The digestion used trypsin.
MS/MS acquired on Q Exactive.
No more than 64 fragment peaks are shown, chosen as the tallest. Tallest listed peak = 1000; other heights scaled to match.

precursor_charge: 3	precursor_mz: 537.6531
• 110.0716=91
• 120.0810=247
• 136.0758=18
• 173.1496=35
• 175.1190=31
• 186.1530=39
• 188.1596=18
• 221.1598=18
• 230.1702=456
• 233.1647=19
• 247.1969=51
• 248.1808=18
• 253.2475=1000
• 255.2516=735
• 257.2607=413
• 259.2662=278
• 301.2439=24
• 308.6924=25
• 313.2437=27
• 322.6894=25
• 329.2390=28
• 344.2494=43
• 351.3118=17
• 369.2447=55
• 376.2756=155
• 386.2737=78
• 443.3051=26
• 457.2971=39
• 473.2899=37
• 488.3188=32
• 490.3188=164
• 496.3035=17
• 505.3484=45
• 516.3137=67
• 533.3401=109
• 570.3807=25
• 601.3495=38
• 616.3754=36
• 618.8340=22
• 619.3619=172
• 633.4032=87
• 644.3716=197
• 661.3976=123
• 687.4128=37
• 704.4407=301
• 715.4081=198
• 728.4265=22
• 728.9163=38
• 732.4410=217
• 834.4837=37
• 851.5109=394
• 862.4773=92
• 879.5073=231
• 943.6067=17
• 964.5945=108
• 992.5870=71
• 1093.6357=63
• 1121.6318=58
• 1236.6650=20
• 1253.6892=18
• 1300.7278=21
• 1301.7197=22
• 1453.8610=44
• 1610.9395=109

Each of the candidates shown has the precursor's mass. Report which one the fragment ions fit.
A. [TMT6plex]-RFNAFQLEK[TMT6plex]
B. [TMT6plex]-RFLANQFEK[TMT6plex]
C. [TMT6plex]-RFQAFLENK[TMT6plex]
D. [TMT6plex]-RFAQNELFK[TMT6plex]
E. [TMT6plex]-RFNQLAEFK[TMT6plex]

Which one? C, [TMT6plex]-RFQAFLENK[TMT6plex]. b and y ion matches: 3 for A, 3 for B, 10 for C, 5 for D and 3 for E.

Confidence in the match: firm
Ions assigned:
- y1, 376.2756
- y2, 490.3188
- y3, 619.3619
- b1, 386.2737
- b2, 533.3401
- b3, 661.3976
- b4, 732.4410
- b5, 879.5073
- b6, 992.5870
- b7, 1121.6318
- y2-NH3, 473.2899
- y3-H2O, 601.3495
- b2-NH3, 516.3137
- b3-NH3, 644.3716
- b3-NH3++, 322.6894
- b4-NH3, 715.4081
- b5-NH3, 862.4773
- a2, 505.3484
- a3, 633.4032
- a4, 704.4407
- a5, 851.5109
- a6, 964.5945
- a7, 1093.6357
- prec, 1610.9395
- F immonium, 120.0810
- cleaved tag, 230.1702